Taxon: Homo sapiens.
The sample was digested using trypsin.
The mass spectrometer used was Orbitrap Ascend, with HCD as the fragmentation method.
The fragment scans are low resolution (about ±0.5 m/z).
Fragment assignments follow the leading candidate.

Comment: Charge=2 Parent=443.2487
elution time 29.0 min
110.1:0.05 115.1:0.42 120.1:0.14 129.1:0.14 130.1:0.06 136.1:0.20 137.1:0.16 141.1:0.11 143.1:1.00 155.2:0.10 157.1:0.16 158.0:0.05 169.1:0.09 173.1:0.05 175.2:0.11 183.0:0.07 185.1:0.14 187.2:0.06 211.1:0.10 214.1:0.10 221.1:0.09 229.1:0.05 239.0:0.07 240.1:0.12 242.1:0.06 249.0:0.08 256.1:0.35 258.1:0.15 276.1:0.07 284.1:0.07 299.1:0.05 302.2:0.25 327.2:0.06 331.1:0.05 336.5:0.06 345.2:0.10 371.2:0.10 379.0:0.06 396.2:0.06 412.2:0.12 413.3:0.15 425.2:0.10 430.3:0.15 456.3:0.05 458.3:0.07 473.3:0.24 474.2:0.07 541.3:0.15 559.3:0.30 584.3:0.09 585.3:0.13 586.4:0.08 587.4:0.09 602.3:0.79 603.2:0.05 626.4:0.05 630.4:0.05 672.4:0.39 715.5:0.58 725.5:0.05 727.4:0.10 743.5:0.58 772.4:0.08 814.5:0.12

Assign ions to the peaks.
155.2 = y1 +K[+8.0142], 302.2 = y2 +F, 430.3 = y3 +Q, 559.3 = y4 +E, 672.4 = y5 +L, 743.5 = y6 +A, 814.5 = y7 +A, 143.1 = b2 +AA, 214.1 = b3 +A, 327.2 = b4 +L, 456.3 = b5 +E, 584.3 = b6 +Q, 284.1 = y2-H2O, 412.2 = y3-H2O, 413.3 = y3-NH3, 541.3 = y4-H2O, 725.5 = y6-H2O, 115.1 = a2, 120.1 = immonium F

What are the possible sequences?
AAALEQFK[+8.0142] (prob. 99%)